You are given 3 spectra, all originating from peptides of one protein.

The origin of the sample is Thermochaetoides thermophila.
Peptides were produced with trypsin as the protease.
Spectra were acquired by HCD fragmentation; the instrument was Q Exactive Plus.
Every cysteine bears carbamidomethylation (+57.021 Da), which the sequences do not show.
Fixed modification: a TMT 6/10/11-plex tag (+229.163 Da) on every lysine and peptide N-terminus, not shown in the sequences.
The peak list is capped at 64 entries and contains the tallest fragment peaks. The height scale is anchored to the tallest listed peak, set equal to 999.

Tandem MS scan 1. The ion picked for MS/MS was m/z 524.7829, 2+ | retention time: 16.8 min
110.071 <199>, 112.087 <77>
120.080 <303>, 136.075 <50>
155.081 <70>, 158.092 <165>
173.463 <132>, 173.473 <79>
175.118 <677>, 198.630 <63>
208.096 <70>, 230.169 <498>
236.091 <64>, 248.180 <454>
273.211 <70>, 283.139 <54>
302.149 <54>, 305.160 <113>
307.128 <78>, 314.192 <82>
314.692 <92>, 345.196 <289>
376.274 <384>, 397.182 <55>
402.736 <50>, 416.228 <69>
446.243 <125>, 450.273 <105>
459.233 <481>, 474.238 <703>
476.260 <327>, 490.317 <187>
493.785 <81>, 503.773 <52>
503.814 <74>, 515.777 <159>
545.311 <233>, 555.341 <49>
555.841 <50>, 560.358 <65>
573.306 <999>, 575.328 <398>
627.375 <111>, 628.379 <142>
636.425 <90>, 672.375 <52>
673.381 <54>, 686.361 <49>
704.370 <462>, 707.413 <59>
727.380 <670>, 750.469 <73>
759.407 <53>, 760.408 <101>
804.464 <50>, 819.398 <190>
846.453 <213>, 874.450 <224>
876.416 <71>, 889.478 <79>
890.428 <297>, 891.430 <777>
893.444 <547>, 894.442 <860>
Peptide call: DEVPGFR
Probability: 98%
Fragment ions:
m/z 112.09: immonium R-NH3
m/z 120.08: immonium F
m/z 155.08: internal PG
m/z 158.09: y1-NH3
m/z 175.12: y1
m/z 230.17: tag ion
m/z 302.15: internal PGF
m/z 305.16: y2-NH3
m/z 345.20: b1
m/z 446.24: a2
m/z 459.23: y4-NH3
m/z 474.24: b2
m/z 476.26: y4
m/z 515.78: prec-H2O++
m/z 545.31: a3
m/z 573.31: b3
m/z 575.33: y5
m/z 686.36: y6-H2O
m/z 704.37: y6
m/z 727.38: b5
m/z 846.45: a6
m/z 874.45: b6

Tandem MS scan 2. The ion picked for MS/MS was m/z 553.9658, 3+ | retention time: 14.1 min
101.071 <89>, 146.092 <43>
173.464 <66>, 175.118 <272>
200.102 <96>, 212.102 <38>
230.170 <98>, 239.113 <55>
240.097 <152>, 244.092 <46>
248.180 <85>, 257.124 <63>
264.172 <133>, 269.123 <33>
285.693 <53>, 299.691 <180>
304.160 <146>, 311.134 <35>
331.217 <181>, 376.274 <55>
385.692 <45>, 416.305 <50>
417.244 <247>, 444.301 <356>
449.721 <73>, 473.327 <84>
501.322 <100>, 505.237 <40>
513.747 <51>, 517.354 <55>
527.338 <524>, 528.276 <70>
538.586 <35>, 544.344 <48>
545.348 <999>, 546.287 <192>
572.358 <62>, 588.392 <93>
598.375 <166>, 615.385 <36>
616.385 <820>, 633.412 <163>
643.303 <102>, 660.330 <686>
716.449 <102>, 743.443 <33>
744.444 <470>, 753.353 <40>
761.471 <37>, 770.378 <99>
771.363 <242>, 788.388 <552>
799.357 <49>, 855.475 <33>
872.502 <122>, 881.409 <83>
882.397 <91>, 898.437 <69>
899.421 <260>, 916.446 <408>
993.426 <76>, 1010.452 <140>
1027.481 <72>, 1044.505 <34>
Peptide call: TLTAQQQNELER
Probability: 99%
Fragment ions:
m/z 101.07: immonium Q
m/z 175.12: y1
m/z 200.10: internal AQ
m/z 230.17: tag ion
m/z 244.09: internal NE
m/z 257.12: internal QQ
m/z 304.16: y2
m/z 331.22: b1
m/z 385.69: y6-H2O++
m/z 416.31: a2
m/z 417.24: y3
m/z 444.30: b2
m/z 449.72: y7-H2O++
m/z 513.75: y8-H2O++
m/z 517.35: a3
m/z 527.34: b3-H2O
m/z 528.28: y4-H2O
m/z 545.35: b3
m/z 546.29: y4
m/z 588.39: a4
m/z 598.38: b4-H2O
m/z 616.39: b4
m/z 643.30: y5-NH3
m/z 660.33: y5
m/z 716.45: a5
m/z 744.44: b5
m/z 770.38: y6-H2O
m/z 771.36: y6-NH3
m/z 788.39: y6
m/z 855.48: b6-NH3
m/z 872.50: b6
m/z 898.44: y7-H2O
m/z 899.42: y7-NH3
m/z 916.45: y7
m/z 1027.48: y8-NH3
m/z 1044.51: y8

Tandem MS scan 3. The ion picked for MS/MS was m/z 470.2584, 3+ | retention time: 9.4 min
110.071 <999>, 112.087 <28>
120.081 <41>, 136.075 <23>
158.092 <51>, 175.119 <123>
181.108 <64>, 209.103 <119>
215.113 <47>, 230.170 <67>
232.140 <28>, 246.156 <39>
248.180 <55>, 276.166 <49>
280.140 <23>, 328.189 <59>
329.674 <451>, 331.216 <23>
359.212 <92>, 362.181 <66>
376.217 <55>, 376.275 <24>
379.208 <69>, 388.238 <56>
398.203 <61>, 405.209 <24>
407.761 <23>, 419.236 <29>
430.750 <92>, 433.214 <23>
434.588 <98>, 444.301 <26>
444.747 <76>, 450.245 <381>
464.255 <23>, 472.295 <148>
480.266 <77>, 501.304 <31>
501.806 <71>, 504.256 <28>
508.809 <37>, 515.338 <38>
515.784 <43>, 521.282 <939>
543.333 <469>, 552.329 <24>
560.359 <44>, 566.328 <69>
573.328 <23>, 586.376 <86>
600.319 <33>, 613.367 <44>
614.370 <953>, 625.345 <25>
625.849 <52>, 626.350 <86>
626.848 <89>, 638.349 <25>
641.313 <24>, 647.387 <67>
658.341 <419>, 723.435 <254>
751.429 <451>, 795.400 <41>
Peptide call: ELAAHHAAFGR
Probability: 99%
Fragment ions:
m/z 110.07: immonium H
m/z 112.09: immonium R-NH3
m/z 120.08: immonium F
m/z 158.09: y1-NH3
m/z 175.12: y1
m/z 181.11: internal AH-CO
m/z 209.10: internal AH
m/z 215.11: y2-NH3
m/z 230.17: tag ion
m/z 232.14: y2
m/z 280.14: internal AAH
m/z 329.67: y6++
m/z 331.22: a1
m/z 359.21: b1
m/z 362.18: y3-NH3
m/z 376.22: b5++
m/z 379.21: y3
m/z 398.20: y7++
m/z 433.21: y4-NH3
m/z 444.30: a2
m/z 444.75: b6++
m/z 450.25: y4
m/z 464.26: prec-H2O+++
m/z 472.30: b2
m/z 480.27: b7++
m/z 504.26: y5-NH3
m/z 515.34: a3
m/z 515.78: b8++
m/z 521.28: y5
m/z 543.33: b3
m/z 586.38: a4
m/z 614.37: b4
m/z 641.31: y6-NH3
m/z 658.34: y6
m/z 723.44: a5
m/z 751.43: b5
m/z 795.40: y7

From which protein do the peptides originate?
GYF domain-containing protein (CTHT_0064880, G0SG34, Chaetomium thermophilum).